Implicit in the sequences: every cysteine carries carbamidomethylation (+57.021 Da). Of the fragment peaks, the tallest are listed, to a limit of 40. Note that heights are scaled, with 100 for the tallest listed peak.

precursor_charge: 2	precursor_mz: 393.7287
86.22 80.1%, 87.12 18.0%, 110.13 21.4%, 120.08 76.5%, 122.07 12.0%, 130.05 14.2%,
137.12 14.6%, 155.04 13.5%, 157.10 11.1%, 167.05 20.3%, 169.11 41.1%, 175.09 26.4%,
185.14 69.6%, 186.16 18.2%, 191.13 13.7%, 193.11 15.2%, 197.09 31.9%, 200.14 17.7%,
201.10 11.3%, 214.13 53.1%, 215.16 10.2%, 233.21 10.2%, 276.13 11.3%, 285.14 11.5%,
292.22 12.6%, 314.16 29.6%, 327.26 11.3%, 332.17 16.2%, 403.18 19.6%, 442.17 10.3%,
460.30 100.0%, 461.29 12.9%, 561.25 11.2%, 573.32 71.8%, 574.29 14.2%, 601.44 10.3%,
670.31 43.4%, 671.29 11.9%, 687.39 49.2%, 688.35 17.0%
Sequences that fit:
- VNLGAFR(+10) | high
Modifications: a heavy SILAC label on R7
Calculated mass: 785.4423 Da
Explained intensity: 68%
Source protein: COP9 signalosome complex subunit 5 (COPS5, Q92905)
Taxon: Homo sapiens
Neutral mass: 785.443 Da
Identified fragments:
ion	m/z
y(1)	185.14
y(2)	332.17
y(3)	403.18
y(4)	460.30
y(5)	573.32
y(6)	687.39
b(2)	214.13
b(3)	327.26
y(1)-H2O	167.05
y(2)-H2O	314.16
y(6)-NH3	670.31
b(2)-NH3	197.09
imm. L/I	86.22
imm. F	120.08
y(4)+i	461.29
y(5)+i	574.29
y(6)-NH3+i	671.29
y(6)+i	688.35

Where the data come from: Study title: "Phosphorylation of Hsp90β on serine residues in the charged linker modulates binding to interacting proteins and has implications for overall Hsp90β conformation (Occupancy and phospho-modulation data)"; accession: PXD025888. organism=Homo sapiens. Tandem mass spectra were obtained on Orbitrap Fusion. Expect fragment mass errors of up to 0.5 m/z.